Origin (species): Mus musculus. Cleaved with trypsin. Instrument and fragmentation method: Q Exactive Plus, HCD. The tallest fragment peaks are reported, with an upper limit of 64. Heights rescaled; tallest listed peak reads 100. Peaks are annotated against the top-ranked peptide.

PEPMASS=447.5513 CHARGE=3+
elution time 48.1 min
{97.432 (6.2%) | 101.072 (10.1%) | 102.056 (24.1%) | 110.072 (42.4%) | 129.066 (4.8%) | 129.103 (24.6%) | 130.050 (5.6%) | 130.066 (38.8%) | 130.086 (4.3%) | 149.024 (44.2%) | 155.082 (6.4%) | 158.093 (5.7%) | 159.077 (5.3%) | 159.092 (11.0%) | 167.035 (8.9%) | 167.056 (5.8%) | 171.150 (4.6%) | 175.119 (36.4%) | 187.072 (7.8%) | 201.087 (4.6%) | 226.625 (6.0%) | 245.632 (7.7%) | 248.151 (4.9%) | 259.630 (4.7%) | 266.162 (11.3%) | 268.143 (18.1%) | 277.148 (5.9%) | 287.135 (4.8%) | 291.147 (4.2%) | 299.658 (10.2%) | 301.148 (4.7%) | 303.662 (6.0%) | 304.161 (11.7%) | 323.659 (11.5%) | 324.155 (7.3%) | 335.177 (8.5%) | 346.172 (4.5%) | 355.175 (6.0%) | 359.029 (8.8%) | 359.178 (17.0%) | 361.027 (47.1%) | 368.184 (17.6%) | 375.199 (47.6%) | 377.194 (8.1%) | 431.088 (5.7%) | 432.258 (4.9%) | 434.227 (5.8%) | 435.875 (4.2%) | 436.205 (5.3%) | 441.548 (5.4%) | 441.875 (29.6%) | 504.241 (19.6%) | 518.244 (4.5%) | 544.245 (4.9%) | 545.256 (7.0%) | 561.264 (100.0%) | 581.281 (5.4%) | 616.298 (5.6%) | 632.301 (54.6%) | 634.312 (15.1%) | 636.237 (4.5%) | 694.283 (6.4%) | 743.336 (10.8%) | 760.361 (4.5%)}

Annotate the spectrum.
101.07 is immonium Q | 102.06 is immonium E | 110.07 is immonium H | 129.07 is internal AG | 158.09 is y(1)-17 | 159.08 is internal GE-28 | 159.09 is immonium W | 175.12 is y(1) | 187.07 is internal GE | 201.09 is internal EA | 226.63 is b(3)(2+) | 248.15 is b(2)-18 | 266.16 is b(2) | 287.14 is y(2)-17 | 291.15 is b(4)(2+) | 304.16 is y(2) | 346.17 is b(5)-18(2+) | 355.18 is b(5)(2+) | 375.20 is y(3) | 434.23 is b(3)-18 | 441.55 is prec-18(3+) | 441.88 is prec-17(3+) | 504.24 is y(4) | 561.26 is y(5) | 581.28 is b(4) | 632.30 is y(6) | 743.34 is y(7)-17 | 760.36 is y(7)

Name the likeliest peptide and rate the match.
HKWEQAGEAER
Est. probability: 99%

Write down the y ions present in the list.
y1, y2, y3, y4, y5, y6 and y7.